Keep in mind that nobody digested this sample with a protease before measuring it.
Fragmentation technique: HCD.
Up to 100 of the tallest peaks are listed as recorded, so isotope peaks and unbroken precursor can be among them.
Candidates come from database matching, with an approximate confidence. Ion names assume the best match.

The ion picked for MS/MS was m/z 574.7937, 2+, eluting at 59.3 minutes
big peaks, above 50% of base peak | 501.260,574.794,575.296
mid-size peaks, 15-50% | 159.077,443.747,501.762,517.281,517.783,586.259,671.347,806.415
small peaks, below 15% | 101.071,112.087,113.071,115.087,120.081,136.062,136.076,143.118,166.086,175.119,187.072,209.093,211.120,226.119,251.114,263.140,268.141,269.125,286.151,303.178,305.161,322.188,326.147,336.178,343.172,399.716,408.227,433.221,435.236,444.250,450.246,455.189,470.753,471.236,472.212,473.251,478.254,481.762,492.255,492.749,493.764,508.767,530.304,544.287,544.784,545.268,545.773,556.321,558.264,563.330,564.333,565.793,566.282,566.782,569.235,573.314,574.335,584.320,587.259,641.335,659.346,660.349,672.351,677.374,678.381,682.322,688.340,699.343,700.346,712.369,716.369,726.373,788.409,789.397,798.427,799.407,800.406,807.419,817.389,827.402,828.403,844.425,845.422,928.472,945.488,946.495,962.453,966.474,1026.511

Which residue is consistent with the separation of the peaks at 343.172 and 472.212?
gap=129.040; residue=glutamate (E); residue mass=129.043

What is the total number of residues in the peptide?
A total of 9 residues.

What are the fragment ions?
y1+ at 166.086, y2+ at 322.188, y3+ at 450.246, y4+ at 563.330, y5+ at 677.374, y6+ at 806.415, y7++ at 481.762, y8++ at 517.281, b2+ at 187.072, b3+ at 343.172, b4+ at 472.212, b5+ at 586.259, b6+ at 699.343, b7+ at 827.402, b8++ at 492.255, y2-NH3+ at 305.161, y3-NH3+ at 433.221, y5-NH3+ at 660.349, y6-H2O+ at 788.409, y6-NH3+ at 789.397, y7-NH3+ at 945.488, y7-NH3++ at 473.251, y8-NH3++ at 508.767, b3-NH3+ at 326.147, b4-NH3+ at 455.189, b5-NH3+ at 569.235, b6-NH3+ at 682.322, b8-NH3+ at 966.474, a2+ at 159.077, a5+ at 558.264, a6+ at 671.347, a7+ at 799.407, prec-H2O++ at 565.793, prec-NH3++ at 566.282, prec++ at 574.794, internal RE-H2O at 268.141, internal RE at 286.151, imm Q at 101.071, imm R-NH3 at 112.087, imm F at 120.081, y8++ isotope at 517.783, y4+ isotope at 564.333, prec-NH3++ isotope at 566.782, prec++ isotope at 575.296, b5+ isotope at 587.259, a6+ isotope at 672.351, y5+ isotope at 678.381, b6+ isotope at 700.346, a7+ isotope at 800.406, y6+ isotope at 807.419, b7+ isotope at 828.403, y7-NH3+ isotope at 946.495

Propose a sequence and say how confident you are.
DARENIQRF
Match confidence: 99%

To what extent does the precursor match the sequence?
m/z calculated: 574.7940. Resulting error: -0.5 ppm.

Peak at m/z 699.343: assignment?
The ion observed at m/z 699.343 is b6+. It represents the first 6 residues (DARENI), charge 1+.

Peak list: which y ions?
y1, y2, y3, y4, y5, y6, y7 and y8.